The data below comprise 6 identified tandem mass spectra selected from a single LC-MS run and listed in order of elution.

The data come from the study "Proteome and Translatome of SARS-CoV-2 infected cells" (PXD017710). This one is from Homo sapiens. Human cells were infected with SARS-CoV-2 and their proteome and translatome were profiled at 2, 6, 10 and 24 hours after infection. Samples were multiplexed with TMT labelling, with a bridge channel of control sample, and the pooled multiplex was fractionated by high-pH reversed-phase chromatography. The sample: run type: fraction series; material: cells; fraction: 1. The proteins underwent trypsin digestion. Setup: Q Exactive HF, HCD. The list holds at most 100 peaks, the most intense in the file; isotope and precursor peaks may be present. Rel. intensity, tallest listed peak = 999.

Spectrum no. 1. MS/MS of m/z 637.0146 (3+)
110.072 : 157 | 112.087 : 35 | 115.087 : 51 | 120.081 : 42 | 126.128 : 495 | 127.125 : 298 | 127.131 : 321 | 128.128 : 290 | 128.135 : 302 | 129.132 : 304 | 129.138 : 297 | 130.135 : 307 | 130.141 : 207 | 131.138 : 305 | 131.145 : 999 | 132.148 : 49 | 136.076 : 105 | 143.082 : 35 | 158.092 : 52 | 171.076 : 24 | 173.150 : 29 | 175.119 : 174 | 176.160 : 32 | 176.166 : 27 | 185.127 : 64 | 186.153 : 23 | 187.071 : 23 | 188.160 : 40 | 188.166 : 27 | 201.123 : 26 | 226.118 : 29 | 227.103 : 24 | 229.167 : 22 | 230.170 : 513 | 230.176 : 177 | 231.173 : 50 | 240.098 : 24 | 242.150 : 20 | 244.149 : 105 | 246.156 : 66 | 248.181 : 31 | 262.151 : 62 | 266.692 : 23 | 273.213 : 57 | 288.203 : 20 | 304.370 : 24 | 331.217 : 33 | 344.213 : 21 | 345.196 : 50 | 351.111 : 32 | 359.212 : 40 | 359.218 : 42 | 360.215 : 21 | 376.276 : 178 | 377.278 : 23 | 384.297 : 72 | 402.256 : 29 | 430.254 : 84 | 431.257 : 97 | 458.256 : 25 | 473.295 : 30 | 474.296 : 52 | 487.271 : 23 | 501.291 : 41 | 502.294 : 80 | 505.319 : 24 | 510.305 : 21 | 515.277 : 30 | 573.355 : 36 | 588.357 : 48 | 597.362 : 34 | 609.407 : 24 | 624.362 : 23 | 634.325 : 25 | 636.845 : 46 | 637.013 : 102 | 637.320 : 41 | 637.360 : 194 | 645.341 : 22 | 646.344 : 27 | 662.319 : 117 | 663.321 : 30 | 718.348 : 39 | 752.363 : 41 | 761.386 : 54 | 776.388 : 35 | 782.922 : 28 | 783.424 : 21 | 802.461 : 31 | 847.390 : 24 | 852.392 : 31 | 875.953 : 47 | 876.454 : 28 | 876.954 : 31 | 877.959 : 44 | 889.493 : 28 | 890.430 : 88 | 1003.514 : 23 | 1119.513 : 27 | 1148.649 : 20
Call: (+229.16)-DSTEVEISTGERK(+229.16) (0.99)
Precursor mass error: +0.7 ppm
Taxon: Homo sapiens
Stretches of unproven order: S2-E4, S8-G10
Marked peaks:
376.276: y1
266.692: y2 2+
331.217: y3 2+
510.305: y7 2+
1148.649: y8
624.362: y9 2+
782.922: y12 2+
345.196: b1
662.319: b4
761.386: b5
890.430: b6
1003.514: b7
802.461: y5-NH3
889.493: y6-NH3
634.325: a4
637.013: precursor 3+
112.087: imm(R-NH3)
230.170: whole tag
126.128: tag reporter
127.125: tag reporter
127.131: tag reporter
128.128: tag reporter
128.135: tag reporter
129.132: tag reporter
129.138: tag reporter
130.135: tag reporter
130.141: tag reporter
131.138: tag reporter
131.145: tag reporter
132.148: tag reporter isotope
231.173: whole tag isotope
377.278: y1 isotope
663.321: b4 isotope
783.424: y12 2+ isotope

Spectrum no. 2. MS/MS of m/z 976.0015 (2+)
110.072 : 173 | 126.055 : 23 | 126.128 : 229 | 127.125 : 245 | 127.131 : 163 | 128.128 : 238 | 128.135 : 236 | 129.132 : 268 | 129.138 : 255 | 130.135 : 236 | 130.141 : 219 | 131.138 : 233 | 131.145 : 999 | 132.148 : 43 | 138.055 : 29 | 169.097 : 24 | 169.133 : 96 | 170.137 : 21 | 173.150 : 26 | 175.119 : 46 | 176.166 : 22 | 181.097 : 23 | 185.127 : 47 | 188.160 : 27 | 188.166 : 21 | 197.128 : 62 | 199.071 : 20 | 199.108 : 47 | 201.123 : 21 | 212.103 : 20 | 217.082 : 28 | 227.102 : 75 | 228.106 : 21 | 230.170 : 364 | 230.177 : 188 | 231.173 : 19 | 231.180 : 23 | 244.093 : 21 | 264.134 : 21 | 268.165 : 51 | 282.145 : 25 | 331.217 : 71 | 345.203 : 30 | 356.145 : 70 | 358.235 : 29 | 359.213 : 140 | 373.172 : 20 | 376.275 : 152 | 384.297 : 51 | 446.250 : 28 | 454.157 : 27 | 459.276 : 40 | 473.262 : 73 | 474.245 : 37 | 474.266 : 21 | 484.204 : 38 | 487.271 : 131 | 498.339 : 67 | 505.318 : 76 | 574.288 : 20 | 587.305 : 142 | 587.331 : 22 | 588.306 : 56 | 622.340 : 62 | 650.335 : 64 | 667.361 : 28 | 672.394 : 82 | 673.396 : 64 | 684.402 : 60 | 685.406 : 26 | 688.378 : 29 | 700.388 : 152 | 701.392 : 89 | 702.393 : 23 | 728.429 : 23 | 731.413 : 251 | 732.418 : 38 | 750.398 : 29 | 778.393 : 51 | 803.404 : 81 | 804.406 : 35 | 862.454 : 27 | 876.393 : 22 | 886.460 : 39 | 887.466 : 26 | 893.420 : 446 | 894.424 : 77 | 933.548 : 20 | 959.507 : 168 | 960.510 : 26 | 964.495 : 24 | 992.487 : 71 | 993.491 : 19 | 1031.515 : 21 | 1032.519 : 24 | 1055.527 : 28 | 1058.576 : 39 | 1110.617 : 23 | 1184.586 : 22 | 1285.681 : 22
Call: (+229.16)-EQYQDVPMPEEK(+229.16) (0.99)
Precursor mass error: +3.8 ppm
Taxon: Homo sapiens
Stretches of unproven order: P9-E10
Marked peaks:
376.275: y1
505.318: y2
731.413: y4
862.454: y5
959.507: y6
1058.576: y7
587.305: y8 2+
359.213: b1
487.271: b2
650.335: b3
778.393: b4
893.420: b5
992.487: b6
876.393: b5-NH3
331.217: a1
459.276: a2
622.340: a3
750.398: a4
964.495: a6
356.145: int. PEE
230.170: whole tag
126.128: tag reporter
127.125: tag reporter
127.131: tag reporter
128.128: tag reporter
128.135: tag reporter
129.132: tag reporter
129.138: tag reporter
130.135: tag reporter
130.141: tag reporter
131.138: tag reporter
131.145: tag reporter
132.148: tag reporter isotope
231.173: whole tag isotope
732.418: y4 isotope
894.424: b5 isotope
960.510: y6 isotope
993.491: b6 isotope

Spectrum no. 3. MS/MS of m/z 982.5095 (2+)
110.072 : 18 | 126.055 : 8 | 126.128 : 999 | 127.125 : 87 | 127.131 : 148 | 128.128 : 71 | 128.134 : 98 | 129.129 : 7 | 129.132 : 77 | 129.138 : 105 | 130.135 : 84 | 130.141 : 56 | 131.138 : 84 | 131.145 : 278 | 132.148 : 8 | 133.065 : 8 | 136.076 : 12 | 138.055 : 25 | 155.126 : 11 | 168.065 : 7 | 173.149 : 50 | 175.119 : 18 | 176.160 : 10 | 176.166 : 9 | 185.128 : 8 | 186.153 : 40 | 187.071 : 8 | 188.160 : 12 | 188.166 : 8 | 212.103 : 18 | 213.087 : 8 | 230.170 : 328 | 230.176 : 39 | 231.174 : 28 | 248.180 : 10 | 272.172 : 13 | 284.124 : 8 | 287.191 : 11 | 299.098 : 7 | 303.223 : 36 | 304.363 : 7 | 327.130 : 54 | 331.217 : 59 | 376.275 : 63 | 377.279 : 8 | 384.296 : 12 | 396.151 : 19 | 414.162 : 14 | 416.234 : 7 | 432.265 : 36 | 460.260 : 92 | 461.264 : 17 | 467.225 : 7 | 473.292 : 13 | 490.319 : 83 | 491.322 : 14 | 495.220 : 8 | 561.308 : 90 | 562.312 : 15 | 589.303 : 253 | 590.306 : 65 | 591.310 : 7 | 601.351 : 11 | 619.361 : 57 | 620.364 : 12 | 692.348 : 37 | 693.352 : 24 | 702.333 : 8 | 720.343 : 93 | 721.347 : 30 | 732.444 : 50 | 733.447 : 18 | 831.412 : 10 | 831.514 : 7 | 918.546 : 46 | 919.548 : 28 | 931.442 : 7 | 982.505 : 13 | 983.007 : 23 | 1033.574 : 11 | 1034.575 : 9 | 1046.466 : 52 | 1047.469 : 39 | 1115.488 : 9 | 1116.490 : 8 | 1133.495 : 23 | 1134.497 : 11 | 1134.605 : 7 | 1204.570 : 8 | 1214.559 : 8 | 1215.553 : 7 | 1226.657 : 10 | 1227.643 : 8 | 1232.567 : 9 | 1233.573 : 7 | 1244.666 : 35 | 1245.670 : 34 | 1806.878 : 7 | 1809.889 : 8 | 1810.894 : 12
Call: (+229.16)-TEEMPNDSVLENK(+229.16) (0.99)
Precursor mass error: +3.6 ppm
Taxon: Homo sapiens
Stretches of unproven order: P5-N6
Marked peaks:
376.275: y1
490.319: y2
619.361: y3
732.444: y4
831.514: y5
918.546: y6
1033.574: y7
1244.666: y9
331.217: b1
460.260: b2
589.303: b3
720.343: b4
931.442: b6
1046.466: b7
1133.495: b8
1232.567: b9
473.292: y2-NH3
601.351: y3-H2O
1226.657: y9-H2O
1227.643: y9-NH3
702.333: b4-H2O
1115.488: b8-H2O
1214.559: b9-H2O
303.223: a1
432.265: a2
561.308: a3
692.348: a4
1204.570: a9
982.505: precursor 2+
212.103: int. PN
327.130: int. PND
414.162: int. PNDS
230.170: whole tag
126.128: tag reporter
127.125: tag reporter
127.131: tag reporter
128.128: tag reporter
128.134: tag reporter
129.129: tag reporter
129.132: tag reporter
129.138: tag reporter
130.135: tag reporter
130.141: tag reporter
131.138: tag reporter
131.145: tag reporter
132.148: tag reporter isotope
231.174: whole tag isotope
377.279: y1 isotope
461.264: b2 isotope
491.322: y2 isotope
562.312: a3 isotope
590.306: b3 isotope
591.310: b3 2nd isotope
620.364: y3 isotope
693.352: a4 isotope
721.347: b4 isotope
733.447: y4 isotope
919.548: y6 isotope
983.007: precursor 2+ isotope
1034.575: y7 isotope
1047.469: b7 isotope
1116.490: b8-H2O isotope
1134.497: b8 isotope
1215.553: b9-H2O isotope
1233.573: b9 isotope
1245.670: y9 isotope

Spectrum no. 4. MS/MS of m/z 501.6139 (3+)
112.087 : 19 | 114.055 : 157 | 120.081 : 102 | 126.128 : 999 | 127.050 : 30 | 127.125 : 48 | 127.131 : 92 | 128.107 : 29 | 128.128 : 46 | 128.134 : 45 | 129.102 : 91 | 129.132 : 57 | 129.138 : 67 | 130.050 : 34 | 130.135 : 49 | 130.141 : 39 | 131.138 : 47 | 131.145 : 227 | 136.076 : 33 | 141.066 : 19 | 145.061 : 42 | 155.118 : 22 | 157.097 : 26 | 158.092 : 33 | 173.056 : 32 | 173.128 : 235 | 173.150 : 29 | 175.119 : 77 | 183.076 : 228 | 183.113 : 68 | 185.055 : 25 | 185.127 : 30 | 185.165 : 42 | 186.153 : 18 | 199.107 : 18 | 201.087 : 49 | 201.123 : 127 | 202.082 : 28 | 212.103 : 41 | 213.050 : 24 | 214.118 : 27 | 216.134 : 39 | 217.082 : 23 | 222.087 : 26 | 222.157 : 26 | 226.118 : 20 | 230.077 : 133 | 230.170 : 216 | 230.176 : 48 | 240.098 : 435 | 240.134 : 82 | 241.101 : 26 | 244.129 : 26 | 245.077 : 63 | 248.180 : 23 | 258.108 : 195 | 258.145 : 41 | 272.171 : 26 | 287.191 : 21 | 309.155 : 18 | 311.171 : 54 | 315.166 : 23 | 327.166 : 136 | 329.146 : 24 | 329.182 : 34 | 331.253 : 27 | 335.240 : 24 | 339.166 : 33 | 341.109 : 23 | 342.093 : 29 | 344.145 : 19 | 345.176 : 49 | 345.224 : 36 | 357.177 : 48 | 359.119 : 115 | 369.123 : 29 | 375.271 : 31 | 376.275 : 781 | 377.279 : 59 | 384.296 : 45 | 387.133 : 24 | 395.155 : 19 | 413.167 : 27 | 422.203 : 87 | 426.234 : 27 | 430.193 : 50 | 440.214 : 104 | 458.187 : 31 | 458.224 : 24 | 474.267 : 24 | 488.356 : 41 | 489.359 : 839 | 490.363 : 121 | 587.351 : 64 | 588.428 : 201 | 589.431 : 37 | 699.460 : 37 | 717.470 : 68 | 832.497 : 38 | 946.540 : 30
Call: (+42.01)-ASGVTVNDEVIK(+229.16) (0.99)
Precursor mass error: +0.5 ppm
Taxon: Homo sapiens
Stretches of unproven order: none
Marked peaks:
376.275: y1
489.359: y2
588.428: y3
717.470: y4
832.497: y5
946.540: y6
114.055: b1
201.087: b2
258.108: b3
357.177: b4
458.224: b5
699.460: y4-H2O
183.076: b2-H2O
240.098: b3-H2O
339.166: b4-H2O
440.214: b5-H2O
329.182: a4
127.050: int. SG-H2O
129.102: int. GV-CO
145.061: int. SG
157.097: int. GV
173.128: int. VT-CO
183.113: int. VT-H2O
201.123: int. VT
202.082: int. ND-CO
214.118: int. VN
217.082: int. DE-CO
226.118: int. SGV-H2O
230.077: int. ND
240.134: int. GVT-H2O
244.129: int. SGV
245.077: int. DE
258.145: int. GVT
315.166: int. TVN
329.146: int. VND
341.109: int. NDE-H2O
344.145: int. DEV
345.176: int. SGVT
359.119: int. NDE
430.193: int. TVND
458.187: int. VNDE
230.170: whole tag
126.128: tag reporter
127.125: tag reporter
127.131: tag reporter
128.128: tag reporter
128.134: tag reporter
129.132: tag reporter
129.138: tag reporter
130.135: tag reporter
130.141: tag reporter
131.138: tag reporter
131.145: tag reporter
241.101: b3-H2O isotope
377.279: y1 isotope
490.363: y2 isotope
589.431: y3 isotope

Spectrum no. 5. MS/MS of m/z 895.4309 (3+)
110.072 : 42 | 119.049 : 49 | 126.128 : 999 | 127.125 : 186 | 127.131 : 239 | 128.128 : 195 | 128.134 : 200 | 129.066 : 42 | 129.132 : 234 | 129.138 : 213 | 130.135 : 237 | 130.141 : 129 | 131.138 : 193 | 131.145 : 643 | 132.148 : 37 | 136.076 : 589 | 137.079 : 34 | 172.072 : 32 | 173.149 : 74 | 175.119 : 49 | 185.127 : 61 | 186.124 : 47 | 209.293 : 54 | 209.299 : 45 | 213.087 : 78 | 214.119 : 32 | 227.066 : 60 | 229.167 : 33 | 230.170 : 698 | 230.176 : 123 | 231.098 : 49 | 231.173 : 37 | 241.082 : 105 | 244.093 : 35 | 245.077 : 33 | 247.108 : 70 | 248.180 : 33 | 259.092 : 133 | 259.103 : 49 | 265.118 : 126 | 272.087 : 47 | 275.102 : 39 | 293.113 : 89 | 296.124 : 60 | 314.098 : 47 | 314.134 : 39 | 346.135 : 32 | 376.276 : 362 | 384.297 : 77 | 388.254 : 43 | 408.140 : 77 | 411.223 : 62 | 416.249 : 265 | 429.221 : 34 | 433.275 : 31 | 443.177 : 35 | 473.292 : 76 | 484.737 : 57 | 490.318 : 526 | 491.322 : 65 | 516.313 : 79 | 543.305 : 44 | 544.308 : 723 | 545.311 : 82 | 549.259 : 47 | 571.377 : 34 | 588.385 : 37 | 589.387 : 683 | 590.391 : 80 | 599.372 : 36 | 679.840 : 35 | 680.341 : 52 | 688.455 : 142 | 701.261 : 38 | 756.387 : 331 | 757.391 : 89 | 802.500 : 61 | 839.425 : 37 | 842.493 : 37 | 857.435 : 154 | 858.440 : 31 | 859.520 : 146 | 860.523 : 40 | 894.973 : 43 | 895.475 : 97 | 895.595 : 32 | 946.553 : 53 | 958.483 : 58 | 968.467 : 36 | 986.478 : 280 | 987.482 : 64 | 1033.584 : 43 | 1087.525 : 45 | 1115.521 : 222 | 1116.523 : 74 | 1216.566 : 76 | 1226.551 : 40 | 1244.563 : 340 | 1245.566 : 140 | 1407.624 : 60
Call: (+229.16)-WQPDTEEEYEDSSGNVVNK(+229.16) (0.99)
Precursor mass error: +2.0 ppm
Taxon: Homo sapiens
Stretches of unproven order: P3-D4, E10-D11
Marked peaks:
376.276: y1
490.318: y2
589.387: y3
688.455: y4
802.500: y5
859.520: y6
946.553: y7
1033.584: y8
416.249: b1
544.308: b2
756.387: b4
857.435: b5
986.478: b6
1115.521: b7
1244.563: b8
1407.624: b9
473.292: y2-NH3
571.377: y3-H2O
842.493: y6-NH3
839.425: b5-H2O
968.467: b6-H2O
1226.551: b8-H2O
388.254: a1
516.313: a2
958.483: a6
1087.525: a7
1216.566: a8
172.072: int. GN
186.124: int. NV-CO
213.087: int. PD
214.119: int. NV
227.066: int. ED-H2O
231.098: int. TE
241.082: int. EE-H2O
245.077: int. ED
259.092: int. EE
259.103: int. SGN
265.118: int. EY-CO
275.102: int. EY-H2O
293.113: int. EY
296.124: int. PDT-H2O
314.134: int. PDT
346.135: int. SSGN
408.140: int. YED
443.177: int. PDTE
701.261: int. PDTEEE
136.076: imm(Y)
230.170: whole tag
126.128: tag reporter
127.125: tag reporter
127.131: tag reporter
128.128: tag reporter
128.134: tag reporter
129.132: tag reporter
129.138: tag reporter
130.135: tag reporter
130.141: tag reporter
131.138: tag reporter
131.145: tag reporter
132.148: tag reporter isotope
137.079: imm(Y) isotope
231.173: whole tag isotope
491.322: y2 isotope
545.311: b2 isotope
590.391: y3 isotope
757.391: b4 isotope
858.440: b5 isotope
860.523: y6 isotope
987.482: b6 isotope
1116.523: b7 isotope
1245.566: b8 isotope

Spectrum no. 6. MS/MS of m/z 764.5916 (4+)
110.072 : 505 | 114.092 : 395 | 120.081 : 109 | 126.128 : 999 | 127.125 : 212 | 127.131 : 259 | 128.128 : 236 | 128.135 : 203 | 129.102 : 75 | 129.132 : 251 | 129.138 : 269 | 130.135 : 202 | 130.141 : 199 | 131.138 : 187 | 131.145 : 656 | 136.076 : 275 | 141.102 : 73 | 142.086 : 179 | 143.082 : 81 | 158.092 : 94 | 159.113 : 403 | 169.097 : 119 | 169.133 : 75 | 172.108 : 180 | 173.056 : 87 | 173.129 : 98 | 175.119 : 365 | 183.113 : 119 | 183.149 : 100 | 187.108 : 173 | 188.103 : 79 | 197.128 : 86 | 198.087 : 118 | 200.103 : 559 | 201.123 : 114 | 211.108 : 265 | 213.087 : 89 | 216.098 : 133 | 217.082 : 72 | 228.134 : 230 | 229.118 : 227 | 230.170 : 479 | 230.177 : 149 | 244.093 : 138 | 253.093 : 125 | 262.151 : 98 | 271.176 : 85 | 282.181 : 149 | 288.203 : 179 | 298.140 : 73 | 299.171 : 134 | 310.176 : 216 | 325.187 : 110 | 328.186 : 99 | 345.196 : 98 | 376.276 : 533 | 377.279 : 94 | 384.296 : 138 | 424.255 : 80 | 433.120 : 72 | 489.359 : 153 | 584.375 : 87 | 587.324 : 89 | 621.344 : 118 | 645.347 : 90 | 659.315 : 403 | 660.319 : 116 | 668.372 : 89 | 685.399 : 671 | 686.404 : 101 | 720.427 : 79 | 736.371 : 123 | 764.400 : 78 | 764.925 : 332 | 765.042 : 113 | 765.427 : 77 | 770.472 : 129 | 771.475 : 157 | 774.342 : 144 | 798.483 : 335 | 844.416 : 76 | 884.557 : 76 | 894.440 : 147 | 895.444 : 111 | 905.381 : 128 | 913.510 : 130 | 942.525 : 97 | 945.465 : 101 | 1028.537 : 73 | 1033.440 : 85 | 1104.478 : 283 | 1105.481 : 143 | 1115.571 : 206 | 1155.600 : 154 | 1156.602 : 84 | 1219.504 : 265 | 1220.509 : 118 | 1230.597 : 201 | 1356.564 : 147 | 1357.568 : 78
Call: (+42.01)-VSVINTVDTSHEDM(+15.99)IHDAQMDYYGTR (0.99)
Precursor mass error: +1.2 ppm
Taxon: Homo sapiens
Stretches of unproven order: I4-I15, Y22-T25
Marked peaks:
175.119: y1
659.315: y5
774.342: y6
905.381: y7
1033.440: y8
1104.478: y9
1219.504: y10
1356.564: y11
142.086: b1
229.118: b2
328.186: b3
158.092: y1-NH3
211.108: b2-H2O
310.176: b3-H2O
114.092: a1
201.123: a2
110.072: imm(H)
136.076: imm(Y)
126.128: tag reporter
127.125: tag reporter
127.131: tag reporter
128.128: tag reporter
128.135: tag reporter
129.132: tag reporter
129.138: tag reporter
130.135: tag reporter
130.141: tag reporter
131.138: tag reporter
131.145: tag reporter
660.319: y5 isotope
1105.481: y9 isotope
1220.509: y10 isotope
1357.568: y11 isotope